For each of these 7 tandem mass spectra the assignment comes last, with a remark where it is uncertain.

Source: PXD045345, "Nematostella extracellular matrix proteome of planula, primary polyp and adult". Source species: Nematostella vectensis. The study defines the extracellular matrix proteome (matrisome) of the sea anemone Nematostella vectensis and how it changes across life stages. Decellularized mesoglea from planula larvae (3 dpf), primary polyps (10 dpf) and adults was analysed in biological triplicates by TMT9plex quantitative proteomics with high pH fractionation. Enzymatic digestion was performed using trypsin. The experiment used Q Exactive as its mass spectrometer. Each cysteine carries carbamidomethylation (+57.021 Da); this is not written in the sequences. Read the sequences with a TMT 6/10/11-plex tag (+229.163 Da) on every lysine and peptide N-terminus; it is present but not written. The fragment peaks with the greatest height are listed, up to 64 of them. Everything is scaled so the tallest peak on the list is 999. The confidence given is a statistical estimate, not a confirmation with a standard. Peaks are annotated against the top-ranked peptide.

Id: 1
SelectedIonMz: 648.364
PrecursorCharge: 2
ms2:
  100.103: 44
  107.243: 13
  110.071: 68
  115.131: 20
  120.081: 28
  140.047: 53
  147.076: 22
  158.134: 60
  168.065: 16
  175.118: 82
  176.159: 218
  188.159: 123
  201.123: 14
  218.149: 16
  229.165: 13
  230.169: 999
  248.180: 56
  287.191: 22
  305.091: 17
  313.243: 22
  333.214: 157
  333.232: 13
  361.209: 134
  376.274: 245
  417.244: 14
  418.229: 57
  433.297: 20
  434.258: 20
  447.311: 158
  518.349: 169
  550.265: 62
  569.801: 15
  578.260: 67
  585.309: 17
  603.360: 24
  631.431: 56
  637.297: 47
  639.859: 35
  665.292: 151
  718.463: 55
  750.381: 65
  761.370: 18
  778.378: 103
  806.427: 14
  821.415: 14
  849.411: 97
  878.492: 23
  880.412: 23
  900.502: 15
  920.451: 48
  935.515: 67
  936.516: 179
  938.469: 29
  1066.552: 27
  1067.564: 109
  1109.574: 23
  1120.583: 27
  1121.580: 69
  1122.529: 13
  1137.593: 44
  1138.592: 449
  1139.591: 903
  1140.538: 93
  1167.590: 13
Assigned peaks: 376.274 is y1, 447.311 is y2, 518.349 is y3, 631.431 is y4, 718.463 is y5, 878.492 is y6, 935.515 is y7, 361.209 is b1, 418.229 is b2, 578.260 is b3, 665.292 is b4, 778.378 is b5, 849.411 is b6, 920.451 is b7, 333.214 is a1, 550.265 is a3, 637.297 is a4, 750.381 is a5, 821.415 is a6, 305.091 is int(GCS), 230.169 is cleaved tag
Shortlist:
- MGCSIAAK: 0.99

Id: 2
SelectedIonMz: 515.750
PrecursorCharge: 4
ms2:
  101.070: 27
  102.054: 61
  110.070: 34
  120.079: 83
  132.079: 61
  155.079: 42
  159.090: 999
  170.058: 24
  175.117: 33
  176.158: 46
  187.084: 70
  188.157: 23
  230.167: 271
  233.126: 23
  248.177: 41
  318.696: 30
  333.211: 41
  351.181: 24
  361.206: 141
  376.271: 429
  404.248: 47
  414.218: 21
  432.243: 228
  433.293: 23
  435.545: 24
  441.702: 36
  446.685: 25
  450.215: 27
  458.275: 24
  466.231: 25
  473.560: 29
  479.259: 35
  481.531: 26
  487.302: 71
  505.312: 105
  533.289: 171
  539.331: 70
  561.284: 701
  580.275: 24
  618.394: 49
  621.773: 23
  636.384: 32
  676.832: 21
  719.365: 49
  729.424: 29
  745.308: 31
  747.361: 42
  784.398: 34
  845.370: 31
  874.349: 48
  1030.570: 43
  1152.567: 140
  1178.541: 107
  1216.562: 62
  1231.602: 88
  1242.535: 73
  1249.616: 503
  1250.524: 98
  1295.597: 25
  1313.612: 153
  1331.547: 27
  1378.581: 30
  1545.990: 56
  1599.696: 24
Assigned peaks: 376.271 is y1, 505.312 is y2, 618.394 is y3, 450.215 is y5 2+, 580.275 is y7 2+, 1216.562 is y8, 1313.612 is y9, 361.206 is b1, 432.243 is b2, 561.284 is b3, 747.361 is b4, 487.302 is y2-H2O, 729.424 is y4-NH3, 441.702 is y5-NH3 2+, 1152.567 is y8-CH4SO, 1249.616 is y9-CH4SO, 1295.597 is y9-H2O, 1250.524 is b9-CH4SO, 1378.581 is b10-CH4SO, 333.211 is a1, 404.248 is a2, 533.289 is a3, 719.365 is a4, 155.079 is int(PG), 101.070 is imm(Q), 102.054 is imm(E), 159.090 is imm(W), 230.167 is cleaved tag
Shortlist:
- MAEWPGLM[Oxidation]DQLEK, carrying a calcium ion in place of two protons (+37.947 Da) at an undetermined site: 0.70
- MAEWP[Oxidation]GLMDQLEK with a calcium ion in place of two protons (+37.947 Da) (unlocalised): 0.20

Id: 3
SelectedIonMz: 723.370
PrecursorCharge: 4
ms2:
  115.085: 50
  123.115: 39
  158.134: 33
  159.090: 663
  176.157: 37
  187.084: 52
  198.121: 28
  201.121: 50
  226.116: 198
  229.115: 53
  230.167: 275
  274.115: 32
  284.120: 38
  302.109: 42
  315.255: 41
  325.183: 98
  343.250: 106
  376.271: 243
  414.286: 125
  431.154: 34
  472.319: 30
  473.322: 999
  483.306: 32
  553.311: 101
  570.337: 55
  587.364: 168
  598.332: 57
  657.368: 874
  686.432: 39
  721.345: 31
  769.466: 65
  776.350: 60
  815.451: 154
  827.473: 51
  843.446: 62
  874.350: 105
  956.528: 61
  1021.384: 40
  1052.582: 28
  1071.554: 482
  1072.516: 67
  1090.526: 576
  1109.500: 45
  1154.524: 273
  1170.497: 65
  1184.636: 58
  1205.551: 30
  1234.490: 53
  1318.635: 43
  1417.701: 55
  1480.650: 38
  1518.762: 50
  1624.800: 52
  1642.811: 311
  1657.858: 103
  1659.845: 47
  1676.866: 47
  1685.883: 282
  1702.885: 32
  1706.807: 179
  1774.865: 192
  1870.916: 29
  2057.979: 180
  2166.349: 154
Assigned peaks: 376.271 is y1, 473.322 is y2, 587.364 is y3, 686.432 is y4, 1706.807 is y13, 343.250 is b1, 414.286 is b2, 657.368 is b4, 843.446 is b5, 956.528 is b6, 1071.554 is b7, 1184.636 is b8, 1774.865 is b13, 2057.979 is b16, 570.337 is y3-NH3, 769.466 is y5-CH4SO, 1052.582 is y8-CH4SO, 1205.551 is y9-CH4SO, 1318.635 is y10-CH4SO, 1417.701 is y11-CH4SO, 1642.811 is y13-CH4SO, 1870.916 is y15-CH4SO, 315.255 is a1, 815.451 is a5, 198.121 is int(PQ-CO), 201.121 is int(LD-CO), 226.116 is int(PQ), 229.115 is int(LD), 274.115 is int(DW-CO), 284.120 is int(PAD), 302.109 is int(DW), 325.183 is int(PQV), 431.154 is int(PADM[Oxidation]), 159.090 is imm(W), 230.167 is cleaved tag
Shortlist:
- LAQDWLDIPQVLDPADM[Oxidation]VNPK and a calcium ion in place of two protons (+37.947 Da), position not fixed by the fragments: 0.75
- LAQDWLDIPQVLDP[Oxidation]ADMVNPK, carrying a calcium ion in place of two protons (+37.947 Da) at an undetermined site: 0.10

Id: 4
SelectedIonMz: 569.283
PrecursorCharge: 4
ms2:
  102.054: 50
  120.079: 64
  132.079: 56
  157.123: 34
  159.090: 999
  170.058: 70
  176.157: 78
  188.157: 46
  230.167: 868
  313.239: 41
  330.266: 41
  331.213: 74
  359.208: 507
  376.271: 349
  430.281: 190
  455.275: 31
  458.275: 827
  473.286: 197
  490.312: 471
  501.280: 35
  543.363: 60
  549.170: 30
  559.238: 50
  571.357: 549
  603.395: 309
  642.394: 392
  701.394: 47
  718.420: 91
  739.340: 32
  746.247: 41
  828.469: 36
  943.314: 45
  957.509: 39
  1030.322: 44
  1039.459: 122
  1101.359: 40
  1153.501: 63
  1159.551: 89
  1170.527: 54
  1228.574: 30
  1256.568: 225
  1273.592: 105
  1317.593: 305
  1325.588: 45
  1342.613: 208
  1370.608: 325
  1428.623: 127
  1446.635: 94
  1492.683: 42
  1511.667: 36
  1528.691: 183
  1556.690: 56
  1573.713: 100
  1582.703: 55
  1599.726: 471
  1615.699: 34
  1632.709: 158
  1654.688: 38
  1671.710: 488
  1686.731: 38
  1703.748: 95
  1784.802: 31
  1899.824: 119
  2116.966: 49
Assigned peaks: none made
Shortlist: no reliable match

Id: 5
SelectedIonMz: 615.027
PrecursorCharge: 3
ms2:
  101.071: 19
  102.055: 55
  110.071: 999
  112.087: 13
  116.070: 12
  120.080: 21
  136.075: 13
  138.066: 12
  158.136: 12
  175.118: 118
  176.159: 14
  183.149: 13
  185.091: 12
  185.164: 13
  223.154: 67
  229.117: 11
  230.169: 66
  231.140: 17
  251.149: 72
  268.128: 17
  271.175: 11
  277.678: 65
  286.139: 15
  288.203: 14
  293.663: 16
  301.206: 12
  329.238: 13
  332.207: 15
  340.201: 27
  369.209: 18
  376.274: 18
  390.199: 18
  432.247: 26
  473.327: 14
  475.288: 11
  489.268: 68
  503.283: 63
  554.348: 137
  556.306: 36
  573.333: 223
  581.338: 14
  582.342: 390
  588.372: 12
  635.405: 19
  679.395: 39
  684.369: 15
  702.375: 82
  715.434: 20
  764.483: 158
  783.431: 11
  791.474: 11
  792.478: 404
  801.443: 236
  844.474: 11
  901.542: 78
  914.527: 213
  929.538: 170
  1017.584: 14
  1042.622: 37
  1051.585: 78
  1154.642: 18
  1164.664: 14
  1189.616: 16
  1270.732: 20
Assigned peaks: 175.118 is y1, 288.203 is y2, 573.333 is y5, 702.375 is y6, 801.443 is y7, 914.527 is y8, 1051.585 is y9, 1164.664 is y10, 329.238 is b1, 582.342 is b4, 679.395 is b5, 792.478 is b6, 929.538 is b7, 1042.622 is b8, 1270.732 is b10, 271.175 is y2-NH3, 556.306 is y5-NH3, 684.369 is y6-H2O, 783.431 is y7-H2O, 554.348 is a4, 764.483 is a6, 901.542 is a7, 185.091 is int(PS), 223.154 is int(LH-CO), 229.117 is int(VE), 251.149 is int(LH), 268.128 is int(PST-H2O), 286.139 is int(PST), 102.055 is imm(E), 110.071 is imm(H), 112.087 is imm(R-NH3), 230.169 is cleaved tag
Shortlist:
- VN[Ammonia-loss]GVPLHLVEPSTLR: 0.70

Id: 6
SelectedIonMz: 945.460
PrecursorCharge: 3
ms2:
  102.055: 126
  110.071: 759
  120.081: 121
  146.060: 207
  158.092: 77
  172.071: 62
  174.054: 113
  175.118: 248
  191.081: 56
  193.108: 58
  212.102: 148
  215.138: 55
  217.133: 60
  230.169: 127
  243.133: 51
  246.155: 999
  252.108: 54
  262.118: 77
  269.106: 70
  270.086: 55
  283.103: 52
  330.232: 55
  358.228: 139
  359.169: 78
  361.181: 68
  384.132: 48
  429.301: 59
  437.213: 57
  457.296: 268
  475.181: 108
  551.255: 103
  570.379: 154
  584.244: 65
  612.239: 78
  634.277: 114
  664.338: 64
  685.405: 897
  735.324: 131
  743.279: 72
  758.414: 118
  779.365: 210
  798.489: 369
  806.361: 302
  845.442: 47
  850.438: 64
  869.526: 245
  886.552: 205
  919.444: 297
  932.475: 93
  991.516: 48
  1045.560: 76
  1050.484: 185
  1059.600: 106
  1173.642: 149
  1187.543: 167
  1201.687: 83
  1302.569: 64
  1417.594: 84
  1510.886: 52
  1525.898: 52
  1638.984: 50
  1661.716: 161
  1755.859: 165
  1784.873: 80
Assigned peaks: 175.118 is y1, 246.155 is y2, 361.181 is y3, 634.277 is y6, 735.324 is y7, 806.361 is y8, 919.444 is y9, 1050.484 is y10, 1187.543 is y11, 1302.569 is y12, 1417.594 is y13, 1661.716 is y15, 358.228 is b2, 457.296 is b3, 570.379 is b4, 685.405 is b5, 798.489 is b6, 869.526 is b7, 1059.600 is b8, 1173.642 is b9, 1784.873 is b14, 158.092 is y1-NH3, 330.232 is a2, 429.301 is a3, 212.102 is int(NP), 262.118 is int(AW[Trp->Kynurenin]), 269.106 is int(HM), 359.169 is int(NPF), 384.132 is int(DHM), 475.181 is int(PFDD), 612.239 is int(PFDDH), 743.279 is int(PFDDHM), 102.055 is imm(E), 110.071 is imm(H), 120.081 is imm(F), 230.169 is cleaved tag
Shortlist:
- GAVLDLAW[Trp->Kynurenin]NPFDDHMIATGSEDAR: 0.90

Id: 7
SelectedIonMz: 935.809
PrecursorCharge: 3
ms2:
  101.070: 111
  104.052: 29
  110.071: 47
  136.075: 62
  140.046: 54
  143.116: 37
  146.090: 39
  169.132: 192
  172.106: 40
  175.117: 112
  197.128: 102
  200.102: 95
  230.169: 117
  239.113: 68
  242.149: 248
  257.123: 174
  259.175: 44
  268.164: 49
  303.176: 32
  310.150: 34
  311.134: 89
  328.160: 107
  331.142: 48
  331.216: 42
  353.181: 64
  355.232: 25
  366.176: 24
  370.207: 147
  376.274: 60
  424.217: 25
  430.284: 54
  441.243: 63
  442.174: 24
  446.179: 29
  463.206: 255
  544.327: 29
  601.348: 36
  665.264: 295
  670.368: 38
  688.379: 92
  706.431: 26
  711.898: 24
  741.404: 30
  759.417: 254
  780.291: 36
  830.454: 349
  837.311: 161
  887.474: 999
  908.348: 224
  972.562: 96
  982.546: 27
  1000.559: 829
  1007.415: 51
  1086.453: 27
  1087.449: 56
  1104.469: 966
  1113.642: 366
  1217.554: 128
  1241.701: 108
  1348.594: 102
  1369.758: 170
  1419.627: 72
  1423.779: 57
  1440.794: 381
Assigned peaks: 175.117 is y1, 303.176 is y2, 463.206 is y3, 665.264 is y5, 780.291 is y6, 837.311 is y7, 908.348 is y8, 1007.415 is y9, 1104.469 is y10, 1217.554 is y11, 331.216 is b1, 430.284 is b2, 544.327 is b4, 601.348 is b5, 688.379 is b6, 759.417 is b7, 830.454 is b8, 887.474 is b9, 1000.559 is b10, 1113.642 is b11, 1241.701 is b12, 1369.758 is b13, 1440.794 is b14, 446.179 is y3-NH3, 1086.453 is y10-H2O, 1087.449 is y10-NH3, 670.368 is b6-H2O, 741.404 is b7-H2O, 982.546 is b10-H2O, 1423.779 is b14-NH3, 972.562 is a10, 169.132 is int(PV-CO), 172.106 is int(QA-CO), 197.128 is int(PV), 200.102 is int(QA), 242.149 is int(LQ), 257.123 is int(QQ), 268.164 is int(PVA), 328.160 is int(QQA), 355.232 is int(ILQ), 370.207 is int(LQQ), 441.243 is int(LQQA), 101.070 is imm(Q), 104.052 is imm(M), 230.169 is cleaved tag
Shortlist:
- TVGGGSAAGILQQAM[Oxidation]LPVAGDSDCQR isolated at M+1: 0.90